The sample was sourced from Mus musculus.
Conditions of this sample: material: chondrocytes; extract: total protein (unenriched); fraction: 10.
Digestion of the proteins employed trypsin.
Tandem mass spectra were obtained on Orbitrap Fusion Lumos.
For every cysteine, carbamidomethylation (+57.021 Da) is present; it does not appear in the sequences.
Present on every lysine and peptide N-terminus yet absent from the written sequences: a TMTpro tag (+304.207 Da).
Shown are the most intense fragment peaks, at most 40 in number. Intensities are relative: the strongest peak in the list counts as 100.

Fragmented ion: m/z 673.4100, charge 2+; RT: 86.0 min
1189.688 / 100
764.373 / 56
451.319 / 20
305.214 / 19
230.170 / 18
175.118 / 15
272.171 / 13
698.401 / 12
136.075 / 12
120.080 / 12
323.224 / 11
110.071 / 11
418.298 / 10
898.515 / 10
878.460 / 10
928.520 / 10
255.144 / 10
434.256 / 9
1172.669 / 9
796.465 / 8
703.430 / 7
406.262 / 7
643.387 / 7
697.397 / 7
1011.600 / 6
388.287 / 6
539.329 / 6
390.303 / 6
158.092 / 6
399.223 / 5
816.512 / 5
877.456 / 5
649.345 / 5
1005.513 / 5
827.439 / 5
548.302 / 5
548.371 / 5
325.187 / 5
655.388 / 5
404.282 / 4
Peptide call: IVGELVQAGR, probability 0.90
Molecular formula: C53[13C]7H105N15[15N]2O17; Calculated monoisotopic mass: 1344.8050 Da; Mass error: +0.3 ppm; Intensity explained: 18%; Bonds covered: 4 of 9; From protein: Inositol 1,4,5-trisphosphate receptor-interacting protein-like 2 (Itpripl2, Q3UV16); Species: Mus musculus; Neutral mass: 1344.805 Da; Order not fixed by the main ion series: V2-E4, V6-G9
Marked peaks:
1189.688 / 100 unknown
764.373 / 56 unknown
451.319 / 20 unknown
305.214 / 19 cleaved tag
230.170 / 18 unknown
175.118 / 15 y1+
272.171 / 13 unknown
698.401 / 12 unknown
136.075 / 12 unknown
120.080 / 12 unknown
323.224 / 11 unknown
110.071 / 11 unknown
418.298 / 10 b1+
898.515 / 10 unknown
878.460 / 10 unknown
928.520 / 10 y9+
255.144 / 10 unknown
434.256 / 9 unknown
1172.669 / 9 unknown
796.465 / 8 unknown
703.430 / 7 b4+
406.262 / 7 unknown
643.387 / 7 y6+
697.397 / 7 unknown
1011.600 / 6 unknown
388.287 / 6 unknown
539.329 / 6 unknown
390.303 / 6 a1+
158.092 / 6 y1-NH3+
399.223 / 5 unknown
816.512 / 5 b5+
877.456 / 5 unknown
649.345 / 5 unknown
1005.513 / 5 unknown
827.439 / 5 unknown
548.302 / 5 unknown
548.371 / 5 unknown
325.187 / 5 unknown
655.388 / 5 unknown
404.282 / 4 unknown
Likely interfering peptide: ENTDIQLTVTGPGIPR (3+, m/z 672.37): y2+ 272.171, y5+ 539.329, b2+ 548.302, b3+ 649.345, y7+ 697.397, b4+ 764.373, y8+ 796.465, b5+ 877.456, b6+ 1005.513